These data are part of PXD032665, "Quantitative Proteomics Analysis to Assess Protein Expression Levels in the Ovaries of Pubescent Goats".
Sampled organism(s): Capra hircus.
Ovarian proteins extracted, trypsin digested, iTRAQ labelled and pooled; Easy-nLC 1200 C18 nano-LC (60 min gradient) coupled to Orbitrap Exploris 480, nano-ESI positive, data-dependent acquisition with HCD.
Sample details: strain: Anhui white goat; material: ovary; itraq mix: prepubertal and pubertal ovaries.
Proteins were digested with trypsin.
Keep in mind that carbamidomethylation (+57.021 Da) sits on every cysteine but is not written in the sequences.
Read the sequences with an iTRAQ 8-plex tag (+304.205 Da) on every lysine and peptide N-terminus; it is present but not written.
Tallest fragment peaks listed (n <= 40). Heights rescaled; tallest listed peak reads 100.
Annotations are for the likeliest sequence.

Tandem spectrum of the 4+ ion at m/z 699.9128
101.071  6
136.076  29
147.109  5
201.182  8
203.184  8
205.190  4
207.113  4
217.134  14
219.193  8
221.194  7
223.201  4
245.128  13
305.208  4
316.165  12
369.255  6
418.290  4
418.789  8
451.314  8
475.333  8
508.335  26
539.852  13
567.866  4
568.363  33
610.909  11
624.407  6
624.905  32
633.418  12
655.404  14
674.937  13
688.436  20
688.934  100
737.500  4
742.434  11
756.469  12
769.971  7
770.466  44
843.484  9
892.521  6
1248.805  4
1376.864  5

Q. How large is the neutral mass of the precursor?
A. Evaluating 4 × (m/z − 1.00728) gives 2795.622 Da.

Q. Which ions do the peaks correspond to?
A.
y1 451.314
y2 508.335
y3 655.404
y4 742.434
y5 843.484
b1 737.500
b1++ 369.255
b2++ 418.789
b3++ 475.333
b4++ 539.852
b5++ 568.363
b6 1248.805
b6++ 624.905
b7 1376.864
b7++ 688.934
b8++ 770.466
b10++ 892.521
internal-PF-CO 217.134
internal-PF 245.128
internal-PFA 316.165
immonium Q 101.071
immonium Y 136.076
cleaved tag 305.208

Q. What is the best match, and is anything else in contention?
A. KVLEGLQYPFAVTSFGK
Posterior probability: 0.99

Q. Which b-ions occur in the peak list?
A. b1, b2, b3, b4, b5, b6, b7, b8 and b10.

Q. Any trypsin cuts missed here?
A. Number missed: 1, directly after K1.

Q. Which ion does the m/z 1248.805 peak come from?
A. It is b6 at m/z 1248.805: the first 6 residues (KVLEGL), charge 1+.

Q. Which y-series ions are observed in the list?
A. y1, y2, y3, y4 and y5.